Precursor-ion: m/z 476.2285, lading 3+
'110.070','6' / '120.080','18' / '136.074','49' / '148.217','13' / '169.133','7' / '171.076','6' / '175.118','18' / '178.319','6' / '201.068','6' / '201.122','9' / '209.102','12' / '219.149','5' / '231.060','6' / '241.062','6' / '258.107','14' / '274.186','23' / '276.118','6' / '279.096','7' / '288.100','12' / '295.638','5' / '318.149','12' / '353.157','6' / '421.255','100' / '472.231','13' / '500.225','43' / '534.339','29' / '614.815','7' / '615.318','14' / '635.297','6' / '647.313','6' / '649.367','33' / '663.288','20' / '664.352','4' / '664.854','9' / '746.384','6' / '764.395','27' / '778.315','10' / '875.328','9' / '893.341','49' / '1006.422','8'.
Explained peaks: 175.118 = y1; 274.186 = y2; 421.255 = y3; 534.339 = y4; 649.367 = y5; 764.395 = y6; 209.102 = b2; 353.157 = b4; 500.225 = b5; 663.288 = b6; 778.315 = b7; 893.341 = b8; 1006.422 = b9; 746.384 = y6-H2O; 875.328 = b8-H2O; 472.231 = a5; 635.297 = a6; 231.060 = int(DD); 279.096 = int(YD); 110.070 = imm H; 120.080 = imm F; 136.074 = imm Y
Shortlist: {"AHSGFYDDLFVR": "secure"}
Modifications: none | Calculated monoisotopic mass: 1425.6677 Da | Intensity explained: 77% | Bonds covered: 9 of 11 | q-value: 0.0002

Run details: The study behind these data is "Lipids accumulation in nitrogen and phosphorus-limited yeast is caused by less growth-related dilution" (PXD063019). The study's record names Yarrowia lipolytica and Rhodotorula toruloides. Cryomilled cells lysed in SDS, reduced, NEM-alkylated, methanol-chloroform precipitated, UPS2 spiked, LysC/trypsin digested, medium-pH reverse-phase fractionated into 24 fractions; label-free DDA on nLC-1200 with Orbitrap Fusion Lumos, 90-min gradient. Experimental condition: strain: IFO0880; material: cells; method: label-free data-dependent acquisition, Orbitrap Fusion Lumos. Proteins were proteolysed with trypsin. The technique used to fragment the peptides was HCD.